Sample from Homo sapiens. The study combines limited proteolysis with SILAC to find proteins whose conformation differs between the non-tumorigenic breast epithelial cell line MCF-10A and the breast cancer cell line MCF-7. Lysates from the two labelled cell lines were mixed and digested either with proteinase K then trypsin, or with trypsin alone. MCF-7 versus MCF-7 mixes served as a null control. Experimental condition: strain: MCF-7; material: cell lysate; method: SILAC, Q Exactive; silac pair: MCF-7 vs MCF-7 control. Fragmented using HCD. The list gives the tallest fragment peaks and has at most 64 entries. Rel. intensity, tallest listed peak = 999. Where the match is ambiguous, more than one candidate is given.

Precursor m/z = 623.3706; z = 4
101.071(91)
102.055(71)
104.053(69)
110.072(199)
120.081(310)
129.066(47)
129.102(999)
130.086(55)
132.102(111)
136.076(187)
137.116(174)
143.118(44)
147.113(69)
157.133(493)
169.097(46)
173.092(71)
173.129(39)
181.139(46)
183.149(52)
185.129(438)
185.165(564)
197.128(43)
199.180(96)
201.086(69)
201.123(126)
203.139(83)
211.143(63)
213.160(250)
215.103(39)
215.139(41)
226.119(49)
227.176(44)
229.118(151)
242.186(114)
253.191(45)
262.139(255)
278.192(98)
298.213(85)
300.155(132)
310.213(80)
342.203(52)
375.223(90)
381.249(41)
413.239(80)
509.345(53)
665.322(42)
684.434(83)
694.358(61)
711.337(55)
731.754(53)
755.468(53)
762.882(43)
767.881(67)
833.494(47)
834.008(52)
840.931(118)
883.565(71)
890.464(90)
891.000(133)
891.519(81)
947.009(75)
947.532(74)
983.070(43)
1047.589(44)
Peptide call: LAIVEALN[Deamidated]GKEVAAQVKAPLVLKD, probability 90%
Molecular formula: C113H196N28O34 | Theoretical neutral mass: 2489.4469 Da | Error: +2.6 ppm | Share of listed intensity explained: 32% | Protein: Parkinson disease protein 7 (PARK7, Q99497) | Position in protein: 166-189 | Taxon: Homo sapiens | Precursor neutral mass: 2489.453 Da
Labelled peaks: {"y2": 262.14, "y3": 375.22, "y6": 684.43, "y7": 755.47, "y8": 883.57, "y16^2": 833.49, "y17^2": 891.00, "y19^2": 983.07, "y20^2": 1047.59, "y21^3": 731.75, "b2": 185.13, "b3": 298.21, "a2": 157.13, "int. VEA": 300.16, "int. PLV": 310.21, "int. IVE": 342.20, "int. APLV": 381.25, "int. AIVE": 413.24, "Imm-Q": 101.07, "Imm-E": 102.06}